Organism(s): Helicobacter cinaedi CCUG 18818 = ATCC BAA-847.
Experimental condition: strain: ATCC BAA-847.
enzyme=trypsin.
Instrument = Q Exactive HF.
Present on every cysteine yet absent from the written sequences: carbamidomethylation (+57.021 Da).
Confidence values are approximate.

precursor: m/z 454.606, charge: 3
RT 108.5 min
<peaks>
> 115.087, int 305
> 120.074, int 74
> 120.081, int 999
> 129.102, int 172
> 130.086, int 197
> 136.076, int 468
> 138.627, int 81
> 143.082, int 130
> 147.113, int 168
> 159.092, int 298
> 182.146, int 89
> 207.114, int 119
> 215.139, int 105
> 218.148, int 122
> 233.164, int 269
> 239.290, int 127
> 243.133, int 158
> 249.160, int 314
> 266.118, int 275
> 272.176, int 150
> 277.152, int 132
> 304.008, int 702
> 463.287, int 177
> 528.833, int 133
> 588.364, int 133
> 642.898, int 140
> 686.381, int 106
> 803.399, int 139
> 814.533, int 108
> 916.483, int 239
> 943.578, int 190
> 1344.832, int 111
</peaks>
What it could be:
- AAYLELIKEIAK (0.99)
Formula: C64H108N14O18 | Bonds covered: 7 of 11 | From protein: 5-methyltetrahydropteroyltriglutamate--homocysteine S-methyltransferase (metE, A0AAI8QHW5) | Position in protein: 175-186 | Neutral mass: 1360.796 Da | Stretches of unproven order: K8-I10
What each peak is: a2 (115.087), y1-H2O (129.102), y1-NH3 (130.086), imm. Y (136.076), b2 (143.082), y1 (147.113), y2 (218.148), y8-H2O++ (463.287), y9++ (528.833), y5 (588.364), y7 (814.533), y8 (943.578)